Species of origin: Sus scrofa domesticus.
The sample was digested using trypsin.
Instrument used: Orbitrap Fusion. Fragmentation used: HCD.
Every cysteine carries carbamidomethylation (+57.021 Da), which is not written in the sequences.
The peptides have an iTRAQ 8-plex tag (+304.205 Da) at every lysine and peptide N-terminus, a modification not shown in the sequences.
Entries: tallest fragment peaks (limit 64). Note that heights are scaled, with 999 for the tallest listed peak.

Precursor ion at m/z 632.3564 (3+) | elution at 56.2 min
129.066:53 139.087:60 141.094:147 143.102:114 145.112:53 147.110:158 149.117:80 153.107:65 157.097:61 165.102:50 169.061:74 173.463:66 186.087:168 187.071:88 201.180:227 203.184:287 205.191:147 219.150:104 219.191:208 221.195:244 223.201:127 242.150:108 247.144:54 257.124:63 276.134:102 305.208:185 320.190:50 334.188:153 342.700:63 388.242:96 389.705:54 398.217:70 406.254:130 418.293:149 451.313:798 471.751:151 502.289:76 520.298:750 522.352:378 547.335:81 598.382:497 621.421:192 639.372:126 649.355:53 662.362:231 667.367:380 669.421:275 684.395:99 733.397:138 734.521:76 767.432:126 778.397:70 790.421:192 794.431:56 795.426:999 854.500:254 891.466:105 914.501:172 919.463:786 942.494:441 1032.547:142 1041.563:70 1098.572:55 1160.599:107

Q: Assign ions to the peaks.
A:
451.313: y1 +K
598.382: y2 +F
669.421: y3 +A
854.500: y5 +GQ
406.254: b1 +T
520.298: b2 +N
667.367: b3 +F
795.426: b4 +Q
942.494: b5 +F
1041.563: b6 +V
1098.572: b7 +G
502.289: b2-H2O
649.355: b3-H2O
778.397: b4-NH3
639.372: a3
767.432: a4
914.501: a5
157.097: int. VG
186.087: int. GQ
247.144: int. FV
257.124: int. GQA
276.134: int. FQ

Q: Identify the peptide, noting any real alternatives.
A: TNFQFVGQAFK
Conf.: 99%
Further peaks fit a co-eluting peptide: LEDAGEIQLVAK (3+, m/z 632.04): y2 522.352, b2 547.335, y3 621.421, b3 662.362, b4 733.397, b5 790.421, b6 919.463, b7 1032.547, b8 1160.599